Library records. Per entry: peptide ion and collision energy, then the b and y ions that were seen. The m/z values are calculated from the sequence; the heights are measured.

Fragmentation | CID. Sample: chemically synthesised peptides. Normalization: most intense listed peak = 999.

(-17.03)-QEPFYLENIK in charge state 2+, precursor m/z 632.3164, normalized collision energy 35
241.08 10 b2
260.20 30 y2
338.13 50 b3
374.24 70 y3
485.20 250 b4
503.28 559 y4
512.28 999 y8 2+
576.80 50 y9 2+
616.37 569 y5
648.27 320 b5
761.35 390 b6
779.43 190 y6
890.39 70 b7
926.50 20 y7
1004.44 20 b8
1023.55 10 y8
1117.52 80 b9

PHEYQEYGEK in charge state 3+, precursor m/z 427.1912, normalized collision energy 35
147.11 40 y1
235.12 212 b2
248.62 192 y4 2+
264.12 101 b4 2+
276.16 30 y2
313.15 40 y5 2+
328.15 949 b5 2+
333.18 616 y3
364.16 131 b3
377.17 141 y6 2+
392.67 777 b6 2+
458.71 131 y7 2+
474.20 282 b7 2+
496.24 999 y4
502.71 20 b8 2+
523.23 40 y8 2+
527.22 252 b4
567.23 30 b9 2+
625.28 858 y5
655.28 161 b5
753.34 40 y6
784.33 172 b6

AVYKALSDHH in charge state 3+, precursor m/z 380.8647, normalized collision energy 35
156.08 10 y1
171.11 90 b2
248.10 10 y4 2+
293.14 20 y2
323.70 10 b6 2+
404.21 20 y7 2+
408.16 10 y3
485.74 999 y8 2+
493.26 10 b9 2+
495.19 30 y4
533.31 20 b5
535.27 50 y9 2+
679.32 20 y6

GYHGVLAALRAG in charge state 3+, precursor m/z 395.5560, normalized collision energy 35
147.08 20 y2
208.63 80 y4 2+
244.15 420 y5 2+
257.62 20 b5 2+
279.67 490 y6 2+
303.18 290 y3
314.17 340 b6 2+
336.21 999 y7 2+
349.68 879 b7 2+
358.15 230 b3
385.20 739 b8 2+
414.26 30 y9 2+
416.26 809 y4
441.75 140 b9 2+
482.79 10 y10 2+
487.30 809 y5
514.24 160 b5
519.80 150 b10 2+
555.31 220 b11 2+
558.34 330 y6
564.32 30 y11 2+
627.32 280 b6
698.36 200 b7
769.40 50 b8
770.49 40 y8

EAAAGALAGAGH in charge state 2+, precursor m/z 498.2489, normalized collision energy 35
156.08 20 y1
201.09 40 b2
213.10 120 y2
272.12 70 b3
284.14 110 y3
298.66 20 y7 2+
341.16 999 y4
343.16 120 b4
362.69 60 y9 2+
398.21 180 y10 2+
400.18 30 b5
412.19 819 y5
471.22 130 b6
525.28 829 y6
584.30 170 b7
596.32 240 y7
653.34 869 y8
655.34 300 b8
712.36 40 b9
724.37 290 y9
783.40 30 b10
795.41 150 y10

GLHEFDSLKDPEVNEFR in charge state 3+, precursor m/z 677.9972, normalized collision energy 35
226.12 21 y3 2+
308.17 125 b3
322.19 218 y2
437.21 135 b4
445.72 333 y7 2+
451.23 42 y3
503.24 125 y8 2+
514.26 31 b9 2+
565.27 177 y4
567.28 146 y9 2+
571.78 541 b10 2+
584.28 73 b5
620.30 31 b11 2+
623.82 31 y10 2+
664.34 187 y5
667.34 395 y11 2+
684.83 21 b12 2+
699.31 177 b6
724.85 114 y12 2+
734.36 114 b13 2+
786.34 62 b7
791.38 21 b14 2+
793.38 94 y6
798.39 385 y13 2+
855.90 208 b15 2+
862.91 551 y14 2+
890.44 999 y7
899.43 271 b8
929.44 31 b16 2+
931.44 187 y15 2+
1005.46 375 y8
1027.52 73 b9
1133.56 21 y9
1142.55 146 b10

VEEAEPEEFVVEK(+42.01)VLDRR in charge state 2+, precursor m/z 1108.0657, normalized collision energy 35
331.22 160 y2
358.16 20 b3
429.20 30 b4
558.24 10 b5
578.35 30 y9 2+
651.88 90 y10 2+
655.29 10 b6
658.40 10 y5
716.40 140 y11 2+
784.34 20 b7
828.51 90 y6
829.45 999 y13 2+
885.45 70 b15 2+
893.97 60 y14 2+
913.38 40 b8
929.49 430 y15 2+
942.96 10 b16 2+
957.55 20 y7
994.01 460 y16 2+
1021.01 20 b17 2+
1056.62 30 y8
1058.53 40 y17 2+
1060.45 60 b9
1155.68 10 y9
1159.52 50 b10
1258.58 50 b11
1302.75 50 y10
1387.63 50 b12
1557.73 30 b13
1656.80 40 b14
1657.89 30 y13
1769.88 30 b15
1786.93 10 y14
1857.97 10 y15
1884.91 100 b16

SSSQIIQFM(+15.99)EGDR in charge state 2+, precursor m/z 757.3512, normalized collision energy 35
290.15 20 y2
347.17 80 y3
390.16 80 b4
449.69 20 y7 2+
476.21 180 y4
503.25 250 b5
562.77 10 y9 2+
616.33 280 b6
623.25 240 y5
626.80 100 y10 2+
670.32 190 y11 2+
713.84 20 y12 2+
744.39 190 b7
770.31 519 y6
891.46 120 b8
898.37 879 y7
1011.46 999 y8
1038.49 130 b9
1124.54 200 y9
1167.54 70 b10
1224.56 40 b11
1252.60 20 y10
1339.63 60 y11

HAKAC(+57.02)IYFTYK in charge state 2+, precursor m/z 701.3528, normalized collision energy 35
209.10 190 b2
284.64 20 b5 2+
310.18 130 y2
337.20 60 b3
408.24 40 b4
411.22 140 y3
422.71 10 b7 2+
496.24 20 b8 2+
533.26 20 y8 2+
546.77 40 b9 2+
558.29 150 y4
568.27 40 b5
597.30 300 y9 2+
628.30 90 b10 2+
632.82 480 y10 2+
681.35 170 b6
721.36 160 y5
834.44 90 y6
844.41 180 b7
991.48 160 b8
994.47 280 y7
1065.51 739 y8
1092.53 210 b9
1193.60 999 y9
1255.59 80 b10
1264.64 180 y10

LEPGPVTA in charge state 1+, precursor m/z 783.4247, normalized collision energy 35
387.22 10 y4
541.30 999 y6
593.33 30 b6
694.38 30 b7